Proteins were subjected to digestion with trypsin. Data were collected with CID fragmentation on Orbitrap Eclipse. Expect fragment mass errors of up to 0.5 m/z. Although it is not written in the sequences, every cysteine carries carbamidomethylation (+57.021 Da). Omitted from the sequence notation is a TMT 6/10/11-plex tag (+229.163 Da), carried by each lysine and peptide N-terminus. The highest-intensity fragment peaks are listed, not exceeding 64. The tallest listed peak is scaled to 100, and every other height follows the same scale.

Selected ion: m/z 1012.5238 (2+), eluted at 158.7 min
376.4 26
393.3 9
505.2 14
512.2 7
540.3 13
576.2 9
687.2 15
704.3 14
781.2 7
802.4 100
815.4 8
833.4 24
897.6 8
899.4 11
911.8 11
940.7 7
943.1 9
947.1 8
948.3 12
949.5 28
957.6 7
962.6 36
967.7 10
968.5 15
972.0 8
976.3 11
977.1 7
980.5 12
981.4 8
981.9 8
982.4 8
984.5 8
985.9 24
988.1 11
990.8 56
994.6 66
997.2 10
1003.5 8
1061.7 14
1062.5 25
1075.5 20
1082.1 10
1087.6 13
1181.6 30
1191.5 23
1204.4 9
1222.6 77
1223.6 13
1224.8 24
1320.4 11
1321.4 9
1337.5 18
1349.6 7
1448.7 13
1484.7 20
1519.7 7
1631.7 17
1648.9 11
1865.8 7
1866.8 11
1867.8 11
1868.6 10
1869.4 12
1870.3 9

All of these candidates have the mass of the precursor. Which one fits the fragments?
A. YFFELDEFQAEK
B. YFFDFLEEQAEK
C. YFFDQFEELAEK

Answer: B
b and y ion matches: 15 for A, 22 for B and 15 for C.

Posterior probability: 0.99
Fragment matches: 376.4: y1; 393.3: b1; 505.2: y2; 512.2: a2; 540.3: b2; 576.2: y3; 687.2: b3; 704.3: y4; 802.4: b4; 815.4: y5-H2O; 833.4: y5; 949.5: b5; 962.6: y6; 1003.5: p-H2O 2+; 1062.5: b6; 1075.5: y7; 1191.5: b7; 1222.6: y8; 1223.6: y8 iso1; 1320.4: b8; 1321.4: b8 iso1; 1337.5: y9; 1448.7: b9; 1484.7: y10; 1519.7: b10; 1631.7: y11; 1648.9: b11